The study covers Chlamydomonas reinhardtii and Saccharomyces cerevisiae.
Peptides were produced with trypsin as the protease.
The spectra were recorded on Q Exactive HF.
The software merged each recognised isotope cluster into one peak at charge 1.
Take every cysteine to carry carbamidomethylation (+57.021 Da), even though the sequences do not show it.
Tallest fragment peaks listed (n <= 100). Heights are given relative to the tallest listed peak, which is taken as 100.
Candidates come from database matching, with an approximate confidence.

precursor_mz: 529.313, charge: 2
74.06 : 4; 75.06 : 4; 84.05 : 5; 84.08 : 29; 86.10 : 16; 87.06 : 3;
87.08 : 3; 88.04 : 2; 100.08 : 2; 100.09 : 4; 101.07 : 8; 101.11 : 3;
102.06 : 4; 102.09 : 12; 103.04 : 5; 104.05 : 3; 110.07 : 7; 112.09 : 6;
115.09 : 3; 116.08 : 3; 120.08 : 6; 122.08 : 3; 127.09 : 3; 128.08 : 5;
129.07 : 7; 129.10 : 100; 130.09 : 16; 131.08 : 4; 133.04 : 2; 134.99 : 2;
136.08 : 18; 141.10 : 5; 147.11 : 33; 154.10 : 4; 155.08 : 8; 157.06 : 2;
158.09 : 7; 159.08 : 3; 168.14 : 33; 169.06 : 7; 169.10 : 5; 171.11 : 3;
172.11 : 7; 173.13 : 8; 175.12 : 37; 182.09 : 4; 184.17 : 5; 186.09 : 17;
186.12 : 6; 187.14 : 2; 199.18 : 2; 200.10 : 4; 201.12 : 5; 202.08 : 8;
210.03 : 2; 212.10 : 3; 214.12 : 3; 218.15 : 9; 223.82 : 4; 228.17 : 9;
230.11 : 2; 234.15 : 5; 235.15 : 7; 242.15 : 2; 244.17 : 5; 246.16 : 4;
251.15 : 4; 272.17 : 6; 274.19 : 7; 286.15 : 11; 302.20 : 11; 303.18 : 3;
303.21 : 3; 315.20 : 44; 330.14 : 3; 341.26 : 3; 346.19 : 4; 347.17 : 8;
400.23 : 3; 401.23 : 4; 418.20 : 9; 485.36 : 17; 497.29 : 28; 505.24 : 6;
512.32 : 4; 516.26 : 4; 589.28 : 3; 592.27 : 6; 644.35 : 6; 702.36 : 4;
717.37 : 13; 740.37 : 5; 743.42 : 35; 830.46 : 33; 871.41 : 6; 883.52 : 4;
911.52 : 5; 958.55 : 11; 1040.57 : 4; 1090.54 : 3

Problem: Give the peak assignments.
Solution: 84.08 [immonium K-NH3], 86.10 [immonium L/I], 88.04 [immonium D], 101.11 [immonium K], 104.05 [immonium M], 112.09 [immonium R-NH3], 129.10 [y1-H2O], 130.09 [y1-NH3], 147.11 [y1], 201.12 [y2-NH3], 218.15 [y2], 228.17 [b2], 315.20 [y3], 341.26 [b3], 516.26 [IMRD internal], 717.37 [y6], 743.42 [b6], 830.46 [y7], 883.52 [a8], 911.52 [b8], 958.55 [y8]

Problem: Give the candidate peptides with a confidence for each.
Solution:
  VKIMRDPAK	0.99

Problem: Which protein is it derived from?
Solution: Small ribosomal subunit protein uS3 (RPS3, P05750, Saccharomyces cerevisiae), residues 186 to 194.

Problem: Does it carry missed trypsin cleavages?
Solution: 2 found, after K2 and R5.

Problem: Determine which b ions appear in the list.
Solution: b2, b3, b6 and b8.